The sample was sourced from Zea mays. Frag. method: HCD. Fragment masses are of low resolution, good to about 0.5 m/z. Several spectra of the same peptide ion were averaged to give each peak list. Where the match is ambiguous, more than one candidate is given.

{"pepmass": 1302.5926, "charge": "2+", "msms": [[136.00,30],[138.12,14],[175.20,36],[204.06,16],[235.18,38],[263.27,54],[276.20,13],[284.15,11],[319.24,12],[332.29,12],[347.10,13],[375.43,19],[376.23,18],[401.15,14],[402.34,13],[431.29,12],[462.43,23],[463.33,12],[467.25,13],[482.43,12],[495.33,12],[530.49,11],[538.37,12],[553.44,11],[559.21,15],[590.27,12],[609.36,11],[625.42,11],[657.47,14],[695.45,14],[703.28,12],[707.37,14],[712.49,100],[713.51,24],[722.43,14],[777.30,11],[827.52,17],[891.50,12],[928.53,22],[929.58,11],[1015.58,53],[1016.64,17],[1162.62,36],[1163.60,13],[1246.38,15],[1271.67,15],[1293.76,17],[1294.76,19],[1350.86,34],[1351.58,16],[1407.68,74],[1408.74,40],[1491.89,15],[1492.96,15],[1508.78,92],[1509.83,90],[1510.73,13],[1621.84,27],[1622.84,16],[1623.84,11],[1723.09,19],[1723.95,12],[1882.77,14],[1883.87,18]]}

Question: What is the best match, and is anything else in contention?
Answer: YVIAM[+15.9949]GAC[+57.0215]TITGGMFSTDSYSTVR (very strong)

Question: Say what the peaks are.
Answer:
ion	m/z
y1	175.20
a2	235.18
b2	263.27
y3	375.43
y4	462.43
y5	625.42
y6-NH3 or y13-H2O 2+	695.45
y6	712.49
y6 isotope	713.51
b7	722.43
y7	827.52
y8	928.53
y8 isotope	929.58
y9	1015.58
y9 isotope	1016.64
y10	1162.62
y10 isotope	1163.60
y12	1350.86
y13	1407.68
y13 isotope	1408.74
y14	1508.78
y14 isotope	1509.83
y15	1621.84
y15 isotope	1622.84

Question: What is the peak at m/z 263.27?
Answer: The peak at m/z 263.27 belongs to b2, i.e. the first 2 residues (YV), charge 1+.